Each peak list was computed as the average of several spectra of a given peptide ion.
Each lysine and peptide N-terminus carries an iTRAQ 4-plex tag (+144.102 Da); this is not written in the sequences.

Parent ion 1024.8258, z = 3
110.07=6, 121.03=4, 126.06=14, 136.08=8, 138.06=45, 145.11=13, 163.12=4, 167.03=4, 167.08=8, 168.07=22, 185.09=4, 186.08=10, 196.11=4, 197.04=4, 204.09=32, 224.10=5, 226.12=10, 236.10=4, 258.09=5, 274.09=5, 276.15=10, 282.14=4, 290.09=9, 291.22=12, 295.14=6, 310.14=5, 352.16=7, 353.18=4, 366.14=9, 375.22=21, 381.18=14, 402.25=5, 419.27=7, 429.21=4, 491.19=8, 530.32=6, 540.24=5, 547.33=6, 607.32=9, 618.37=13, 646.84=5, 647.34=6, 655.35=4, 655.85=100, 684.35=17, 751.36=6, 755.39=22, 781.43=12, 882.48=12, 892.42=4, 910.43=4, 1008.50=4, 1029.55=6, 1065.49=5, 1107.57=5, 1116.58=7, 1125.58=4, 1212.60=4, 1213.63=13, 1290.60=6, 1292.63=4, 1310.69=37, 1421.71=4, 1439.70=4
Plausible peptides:
* MVPPDAPSSVSTGS(ph)PQPPSFTYAQQK, probability 80%
* MVPPDAPSSVST(ph)GSPQPPSFTYAQQK, probability 10%
Protein match: Zyxin (Zyx, Q62523)
Species: Mus musculus
Matched peaks, taking the likeliest candidate: 136.08 is immonium Y | 145.11 is cleaved tag | 167.08 is internal PS-H2O | 185.09 is internal PS | 226.12 is internal PQ | 276.15 is b1 | 282.14 is internal PPS | 291.22 is y1 | 310.14 is internal PPD | 375.22 is b2 | 381.18 is internal PPDA | 402.25 is y2-NH3 | 419.27 is y2 | 429.21 is internal PPSF | 547.33 is y3 | 607.32 is y9++ | 618.37 is y4 | 646.84 is y10-H2O++ | 647.34 is y10-NH3++ | 655.85 is y10++ | 684.35 is b5 | 755.39 is b6 | 781.43 is y5 | 882.48 is y6 | 1008.50 is b9-H2O | 1029.55 is y7 | 1107.57 is b10-H2O | 1116.58 is y8 | 1125.58 is b10 | 1212.60 is b11 | 1213.63 is y9 | 1310.69 is y10 | 1421.71 is y11-NH3 | 1439.70 is b14-H3PO4

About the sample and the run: Organism of origin: Mus musculus. Ions fragmented via HCD.